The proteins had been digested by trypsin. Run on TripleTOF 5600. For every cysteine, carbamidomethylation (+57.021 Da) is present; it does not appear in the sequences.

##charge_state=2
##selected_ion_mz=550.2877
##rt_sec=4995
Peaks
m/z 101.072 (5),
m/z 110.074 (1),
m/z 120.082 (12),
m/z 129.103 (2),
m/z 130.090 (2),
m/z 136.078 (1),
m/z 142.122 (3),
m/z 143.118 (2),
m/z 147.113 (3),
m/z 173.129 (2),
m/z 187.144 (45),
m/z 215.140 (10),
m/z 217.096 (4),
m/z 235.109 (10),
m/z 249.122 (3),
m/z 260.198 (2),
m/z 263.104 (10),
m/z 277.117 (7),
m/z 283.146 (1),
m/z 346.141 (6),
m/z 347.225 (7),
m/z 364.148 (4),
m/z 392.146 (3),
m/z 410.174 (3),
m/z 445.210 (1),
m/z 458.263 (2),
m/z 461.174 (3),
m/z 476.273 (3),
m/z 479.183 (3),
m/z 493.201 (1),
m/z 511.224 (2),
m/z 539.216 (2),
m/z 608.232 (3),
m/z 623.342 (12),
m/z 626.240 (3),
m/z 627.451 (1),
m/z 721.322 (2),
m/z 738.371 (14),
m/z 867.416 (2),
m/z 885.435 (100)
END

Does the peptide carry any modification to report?
No modification to report.

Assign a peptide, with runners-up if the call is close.
TIFDFESIK
Confidence: 99%

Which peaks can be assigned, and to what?
| m/z | ion |
|---|---|
| 120.08 | imm F |
| 129.10 | y1-H2O |
| 147.11 | y1 |
| 187.14 | a2 |
| 215.14 | b2 |
| 235.11 | int. FD-CO |
| 249.12 | int. FE-CO |
| 260.20 | y2 |
| 263.10 | int. FD |
| 277.12 | int. FE |
| 392.15 | int. DFE |
| 410.17 | int. FDF |
| 458.26 | y4-H2O |
| 476.27 | y4 |
| 539.22 | int. FDFE |
| 623.34 | y5 |
| 738.37 | y6 |
| 885.44 | y7 |

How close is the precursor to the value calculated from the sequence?
The m/z calculates to 550.2871, so the error is +1.0 ppm.